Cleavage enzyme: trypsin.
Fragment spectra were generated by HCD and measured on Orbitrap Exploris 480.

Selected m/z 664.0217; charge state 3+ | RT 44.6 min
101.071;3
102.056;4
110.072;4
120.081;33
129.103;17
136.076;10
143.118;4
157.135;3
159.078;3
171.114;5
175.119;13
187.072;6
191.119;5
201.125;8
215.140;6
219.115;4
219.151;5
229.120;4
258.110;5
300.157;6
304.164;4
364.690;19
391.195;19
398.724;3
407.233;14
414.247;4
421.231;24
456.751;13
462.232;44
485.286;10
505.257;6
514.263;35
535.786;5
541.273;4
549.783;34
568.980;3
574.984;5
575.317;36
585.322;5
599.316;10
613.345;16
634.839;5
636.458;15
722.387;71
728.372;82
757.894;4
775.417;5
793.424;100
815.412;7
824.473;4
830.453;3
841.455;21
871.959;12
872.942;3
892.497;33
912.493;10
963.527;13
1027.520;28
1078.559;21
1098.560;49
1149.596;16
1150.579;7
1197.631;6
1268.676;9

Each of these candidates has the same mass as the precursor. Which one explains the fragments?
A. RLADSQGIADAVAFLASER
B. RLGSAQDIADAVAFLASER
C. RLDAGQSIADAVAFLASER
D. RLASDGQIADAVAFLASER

B.

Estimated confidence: 0.99
Peak assignments: 175.119 (y1); 304.164 (y2); 391.195 (y3); 462.232 (y4); 575.317 (y5); 722.387 (y6); 793.424 (y7); 892.497 (y8); 963.527 (y9); 1078.559 (y10); 1149.596 (y11); 414.247 (b4); 485.286 (b5); 613.345 (b6); 728.372 (b7); 364.690 (b7 2+); 841.455 (b8); 421.231 (b8 2+); 912.493 (b9); 456.751 (b9 2+); 1027.520 (b10); 514.263 (b10 2+); 1098.560 (b11); 549.783 (b11 2+); 1197.631 (b12); 599.316 (b12 2+); 1268.676 (b13); 634.839 (b13 2+); 775.417 (y7-H2O); 505.257 (b10-H2O 2+); 541.273 (b11-NH3 2+); 143.118 (int. LG-CO); 159.078 (int. SA); 171.114 (int. LG); 187.072 (int. AD); 191.119 (int. AF-CO); 201.125 (int. DI-CO); 219.115 (int. AF); 229.120 (int. DI); 258.110 (int. ADA); 300.157 (int. DIA); 101.071 (immonium Q); 102.056 (immonium E); 120.081 (immonium F)